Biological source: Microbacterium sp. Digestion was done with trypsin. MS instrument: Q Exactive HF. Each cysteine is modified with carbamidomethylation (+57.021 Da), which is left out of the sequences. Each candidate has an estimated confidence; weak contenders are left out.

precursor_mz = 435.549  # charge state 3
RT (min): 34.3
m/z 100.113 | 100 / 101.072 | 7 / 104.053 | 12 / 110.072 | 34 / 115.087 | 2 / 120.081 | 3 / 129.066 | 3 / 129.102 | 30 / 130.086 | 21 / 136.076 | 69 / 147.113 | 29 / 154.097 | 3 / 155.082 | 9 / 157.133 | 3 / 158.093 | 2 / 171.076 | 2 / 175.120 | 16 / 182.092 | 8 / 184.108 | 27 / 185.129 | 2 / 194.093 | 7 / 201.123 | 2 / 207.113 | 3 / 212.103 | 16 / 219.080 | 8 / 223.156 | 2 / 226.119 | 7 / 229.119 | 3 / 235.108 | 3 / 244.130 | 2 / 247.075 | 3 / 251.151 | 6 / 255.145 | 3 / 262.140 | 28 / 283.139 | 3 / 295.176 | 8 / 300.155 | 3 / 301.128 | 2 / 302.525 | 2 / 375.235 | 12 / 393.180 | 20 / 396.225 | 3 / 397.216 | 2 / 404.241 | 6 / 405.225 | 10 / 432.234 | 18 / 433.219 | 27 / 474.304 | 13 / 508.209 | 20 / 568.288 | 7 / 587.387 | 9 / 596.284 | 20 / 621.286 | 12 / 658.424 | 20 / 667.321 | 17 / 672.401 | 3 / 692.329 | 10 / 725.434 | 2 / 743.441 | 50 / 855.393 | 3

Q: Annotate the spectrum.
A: {"147.11": "y1 +K", "262.14": "y2 +D", "393.18": "y3 +M", "508.21": "y4 +D", "621.29": "y5 +L", "692.33": "y6 +A", "855.39": "y7 +Y", "129.10": "y1-H2O", "130.09": "y1-NH3", "244.13": "y2-H2O", "182.09": "b2-H2O", "295.18": "b3-H2O", "432.23": "b4-H2O", "433.22": "b4-NH3", "596.28": "b5-NH3", "667.32": "b6-NH3", "101.07": "a1", "157.13": "internal AL-CO", "185.13": "internal AL", "201.12": "internal LD-CO", "207.11": "internal YA-CO", "219.08": "internal DM-CO", "223.16": "internal LH-CO", "229.12": "internal LD", "235.11": "internal YA", "247.08": "internal DM", "251.15": "internal LH", "300.16": "internal ALD", "301.13": "internal HY", "104.05": "imm M", "110.07": "imm H", "136.08": "imm Y"}

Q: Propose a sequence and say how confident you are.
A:
- QALHYALDMDK (99%)

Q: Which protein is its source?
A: ABC transporter substrate-binding protein (NMQ05_17680, A0ACD4B6E7, Microbacterium maritypicum), residues 308 to 318 (shared; other genes: 2).

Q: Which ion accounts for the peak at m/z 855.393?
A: m/z 855.393 corresponds to y7, i.e. the last 7 residues (YALDMDK), charge 1+.

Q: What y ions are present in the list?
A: y1, y2, y3, y4, y5, y6 and y7.

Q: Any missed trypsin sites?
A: None present.